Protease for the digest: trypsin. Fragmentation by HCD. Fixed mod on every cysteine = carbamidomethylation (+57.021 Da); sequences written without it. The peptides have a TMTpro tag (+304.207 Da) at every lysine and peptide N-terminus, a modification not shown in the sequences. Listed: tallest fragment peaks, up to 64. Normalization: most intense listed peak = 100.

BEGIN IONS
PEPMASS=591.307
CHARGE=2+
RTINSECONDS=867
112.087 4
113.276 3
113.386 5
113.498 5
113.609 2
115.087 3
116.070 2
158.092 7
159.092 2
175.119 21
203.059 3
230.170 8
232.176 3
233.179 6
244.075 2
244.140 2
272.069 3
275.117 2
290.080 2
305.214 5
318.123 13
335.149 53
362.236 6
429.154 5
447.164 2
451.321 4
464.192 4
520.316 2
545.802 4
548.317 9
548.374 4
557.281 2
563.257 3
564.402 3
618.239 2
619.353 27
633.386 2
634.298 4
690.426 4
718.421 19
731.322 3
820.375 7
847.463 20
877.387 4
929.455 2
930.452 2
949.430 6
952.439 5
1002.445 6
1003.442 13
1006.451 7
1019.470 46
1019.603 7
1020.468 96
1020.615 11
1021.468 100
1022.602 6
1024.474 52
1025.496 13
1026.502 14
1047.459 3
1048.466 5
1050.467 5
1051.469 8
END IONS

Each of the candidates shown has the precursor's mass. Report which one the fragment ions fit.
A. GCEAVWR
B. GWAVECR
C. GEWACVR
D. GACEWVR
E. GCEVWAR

(B)
Matches (b and y ions) = 3 for A, 11 for B, 3 for C, 3 for D and 3 for E.

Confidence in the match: 99%
Explained peaks: 335.15 y2; 619.35 b3; 175.12 y1; 847.46 b5; 718.42 b4; 318.12 y2-NH3; 548.32 b2; 158.09 y1-NH3; 820.38 y6; 362.24 b1; 305.21 intact tag; 112.09 Imm-R-NH3; 634.30 y5; 464.19 y3; 690.43 a4; 563.26 y4; 520.32 a2; 159.09 Imm-W; 447.16 y3-NH3